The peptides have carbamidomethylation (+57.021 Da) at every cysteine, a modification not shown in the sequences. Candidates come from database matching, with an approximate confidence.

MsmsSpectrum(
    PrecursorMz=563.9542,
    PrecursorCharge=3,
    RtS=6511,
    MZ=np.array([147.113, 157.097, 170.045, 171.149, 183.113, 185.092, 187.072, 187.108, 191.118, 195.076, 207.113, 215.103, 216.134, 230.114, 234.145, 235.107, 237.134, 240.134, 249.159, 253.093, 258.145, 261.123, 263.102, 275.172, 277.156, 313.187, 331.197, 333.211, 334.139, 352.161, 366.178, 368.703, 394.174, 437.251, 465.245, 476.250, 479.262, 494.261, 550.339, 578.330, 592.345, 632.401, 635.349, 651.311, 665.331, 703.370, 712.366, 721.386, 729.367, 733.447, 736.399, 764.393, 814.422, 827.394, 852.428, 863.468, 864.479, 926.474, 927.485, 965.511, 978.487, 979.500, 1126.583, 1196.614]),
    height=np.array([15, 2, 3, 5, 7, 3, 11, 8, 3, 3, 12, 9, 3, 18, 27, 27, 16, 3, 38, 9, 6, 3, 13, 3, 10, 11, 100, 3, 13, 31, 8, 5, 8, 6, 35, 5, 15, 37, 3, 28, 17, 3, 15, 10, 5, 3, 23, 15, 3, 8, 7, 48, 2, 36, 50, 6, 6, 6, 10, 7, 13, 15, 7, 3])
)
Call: VHDLIGEVDFAYPSK
Probability: 99%
Modified residues: none; Molecular formula: C78H116N18O24; Calculated monoisotopic mass: 1688.8410 Da; Error: -0.1 ppm; Matched intensity: 68%; Protein's organism: Bdellovibrio bacteriovorus; Order not fixed by the main ion series: V1-H2, F10-A11
Explained peaks:
147.11  y1
234.15  y2
331.20  y3
494.26  y4
712.37  y6
827.39  y7
237.13  b2
352.16  b3
465.25  b4
578.33  b5
635.35  b6
764.39  b7
863.47  b8
978.49  b9
216.13  y2-H2O
313.19  y3-H2O
157.10  y3-H2O 2+
476.25  y4-H2O
437.25  a4
550.34  a5
736.40  a7
185.09  internal PS
187.07  internal GE
187.11  internal VD-CO
207.11  internal AY-CO
215.10  internal VD
235.11  internal AY
253.09  internal HD
261.12  internal YP
263.10  internal DF
334.14  internal DFA
366.18  internal HDL
479.26  internal HDLI

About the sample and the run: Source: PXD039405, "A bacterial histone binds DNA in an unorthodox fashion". The sample: organism: Bdellovibrio bacteriovorus; material: cells; extract: whole cell extract; method: Q Exactive, HCD, 120 min gradient. Cleaved with trypsin. Fragmentation mode: HCD.